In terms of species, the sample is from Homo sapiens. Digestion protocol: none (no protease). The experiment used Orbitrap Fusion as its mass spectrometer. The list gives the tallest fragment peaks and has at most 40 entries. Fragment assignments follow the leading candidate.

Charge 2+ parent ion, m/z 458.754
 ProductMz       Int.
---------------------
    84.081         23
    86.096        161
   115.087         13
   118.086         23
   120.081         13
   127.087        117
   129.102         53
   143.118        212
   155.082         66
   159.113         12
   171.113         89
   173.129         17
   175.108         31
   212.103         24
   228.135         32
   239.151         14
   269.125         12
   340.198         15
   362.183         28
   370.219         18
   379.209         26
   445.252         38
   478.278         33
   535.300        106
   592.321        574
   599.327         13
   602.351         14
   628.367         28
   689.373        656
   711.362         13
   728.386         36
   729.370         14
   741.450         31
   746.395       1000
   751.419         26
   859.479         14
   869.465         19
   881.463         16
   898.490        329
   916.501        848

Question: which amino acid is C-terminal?
Phenylalanine (F)

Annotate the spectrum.
379.209 (y3 +RGF); 478.278 (y4 +V); 535.300 (y5 +G); 592.321 (y6 +G); 689.373 (y7 +P); 746.395 (y8 +G); 859.479 (y9 +L); 171.113 (b2 +GL); 228.135 (b3 +G); 751.419 (b9); 362.183 (y3-17); 729.370 (y8-17); 143.118 (a2); 916.501 (precursor); 127.087 (internal-GP-28); 155.082 (internal-GP); 212.103 (internal-GPG); 269.125 (internal-GPGG); 370.219 (internal-GGVR); 86.096 (imm L/I); 120.081 (imm F)

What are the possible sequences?
GLGPGGVRGF (firm, 99%)

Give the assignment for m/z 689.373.
Ion: y7. m/z: 689.373. Corresponds to the last 7 residues (PGGVRGF), charge 1+.

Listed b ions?
b2, b3 and b9.

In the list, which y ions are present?
y3, y4, y5, y6, y7, y8 and y9.

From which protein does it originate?
tRNA-splicing endonuclease subunit Sen15 (TSEN15, Q8WW01), residues 15 to 24.